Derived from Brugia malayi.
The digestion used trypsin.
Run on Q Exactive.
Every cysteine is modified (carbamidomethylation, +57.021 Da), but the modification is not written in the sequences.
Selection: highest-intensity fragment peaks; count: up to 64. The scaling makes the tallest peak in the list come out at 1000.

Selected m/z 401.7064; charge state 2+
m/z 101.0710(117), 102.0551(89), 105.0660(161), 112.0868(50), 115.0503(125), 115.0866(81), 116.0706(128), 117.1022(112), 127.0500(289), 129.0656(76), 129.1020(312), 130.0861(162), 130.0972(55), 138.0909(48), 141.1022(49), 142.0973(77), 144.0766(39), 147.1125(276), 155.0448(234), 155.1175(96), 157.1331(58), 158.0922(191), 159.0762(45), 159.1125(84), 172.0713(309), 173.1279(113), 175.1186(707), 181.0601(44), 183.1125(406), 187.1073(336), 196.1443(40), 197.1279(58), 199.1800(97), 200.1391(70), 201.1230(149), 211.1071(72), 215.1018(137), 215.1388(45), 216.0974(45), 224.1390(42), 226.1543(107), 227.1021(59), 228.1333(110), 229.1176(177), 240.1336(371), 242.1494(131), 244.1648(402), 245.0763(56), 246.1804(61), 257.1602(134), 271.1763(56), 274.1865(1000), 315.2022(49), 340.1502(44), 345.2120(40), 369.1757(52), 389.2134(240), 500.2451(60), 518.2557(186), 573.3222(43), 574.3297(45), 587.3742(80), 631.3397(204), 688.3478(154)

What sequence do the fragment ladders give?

The neutral mass calculated from the precursor m/z 401.7064 and charge 2+ is 801.398 Da.

Start at 19.018 (water plus a proton) and follow the y series from the C-terminus:
y1 175.1186: +156.1008 = R
y2 274.1865: +99.0679 = V
y3 389.2134: +115.0269 = D
y4 518.2557: +129.0423 = E
y5 631.3397: +113.0840 = L/I
Step from the final y ion to the whole peptide (MH+): 171.07 = tentatively G + N, order unknown

These singly charged ions give only part of the sequence: (171.07 Da)LEDVR. Any L could be I.

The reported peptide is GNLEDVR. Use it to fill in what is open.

171.07: GN, 171.064 by calculation
Total: 801.398 Da calculated, 801.398 Da from the precursor.

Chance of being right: 98%
Peak labels: 175.1186 = y1 +R | 274.1865 = y2 +V | 389.2134 = y3 +D | 518.2557 = y4 +E | 631.3397 = y5 +L | 172.0713 = b2 +GN | 158.0922 = y1-NH3 | 500.2451 = y4-H2O | 155.0448 = b2-NH3 | 144.0766 = a2 | 257.1602 = a3 | 102.0551 = immonium E | 112.0868 = immonium R-NH3